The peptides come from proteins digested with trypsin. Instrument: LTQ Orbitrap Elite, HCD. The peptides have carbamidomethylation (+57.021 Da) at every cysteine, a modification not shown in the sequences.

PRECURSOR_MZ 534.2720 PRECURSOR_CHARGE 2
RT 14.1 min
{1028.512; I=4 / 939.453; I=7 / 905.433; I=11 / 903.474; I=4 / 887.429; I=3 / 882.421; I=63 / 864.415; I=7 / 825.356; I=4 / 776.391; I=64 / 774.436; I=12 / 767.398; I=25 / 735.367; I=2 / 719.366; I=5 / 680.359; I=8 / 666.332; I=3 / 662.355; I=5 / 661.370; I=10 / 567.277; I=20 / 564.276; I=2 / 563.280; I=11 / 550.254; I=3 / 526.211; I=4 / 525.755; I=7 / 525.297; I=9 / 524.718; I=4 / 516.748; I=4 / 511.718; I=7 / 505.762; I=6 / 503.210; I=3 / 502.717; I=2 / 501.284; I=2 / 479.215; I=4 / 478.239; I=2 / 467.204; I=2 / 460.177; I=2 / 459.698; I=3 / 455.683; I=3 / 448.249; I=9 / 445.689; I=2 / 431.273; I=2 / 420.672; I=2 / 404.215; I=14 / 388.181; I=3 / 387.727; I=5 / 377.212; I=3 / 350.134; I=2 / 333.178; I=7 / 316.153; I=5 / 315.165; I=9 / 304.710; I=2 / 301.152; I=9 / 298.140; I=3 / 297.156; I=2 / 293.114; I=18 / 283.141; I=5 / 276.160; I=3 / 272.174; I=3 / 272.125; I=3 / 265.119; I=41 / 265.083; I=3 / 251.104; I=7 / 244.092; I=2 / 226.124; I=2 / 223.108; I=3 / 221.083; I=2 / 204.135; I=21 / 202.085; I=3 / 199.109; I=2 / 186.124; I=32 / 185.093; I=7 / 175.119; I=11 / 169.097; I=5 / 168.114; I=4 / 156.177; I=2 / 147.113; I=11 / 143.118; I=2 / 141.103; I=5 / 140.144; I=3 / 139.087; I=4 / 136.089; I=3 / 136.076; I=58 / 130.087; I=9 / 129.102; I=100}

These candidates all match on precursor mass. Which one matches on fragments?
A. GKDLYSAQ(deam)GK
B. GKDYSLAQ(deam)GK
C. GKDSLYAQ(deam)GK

The answer is C.

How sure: 99%
Peaks accounted for: 147.113 [y1+], 204.135 [y2+], 333.178 [y3+], 404.215 [y4+], 567.277 [y5+], 680.359 [y6+], 767.398 [y7+], 882.421 [y8+], 505.762 [y9++], 186.124 [b2+], 301.152 [b3+], 388.181 [b4+], 735.367 [b7+], 864.415 [b8+], 129.102 [y1-H2O+], 130.087 [y1-NH3+], 315.165 [y3-H2O+], 316.153 [y3-NH3+], 550.254 [y5-NH3+], 168.114 [b2-H2O+], 169.097 [b2-NH3+], 283.141 [b3-H2O+], 525.755 [p-NH3++], 479.215 [internal-DSLY], 136.076 [imm(Y)]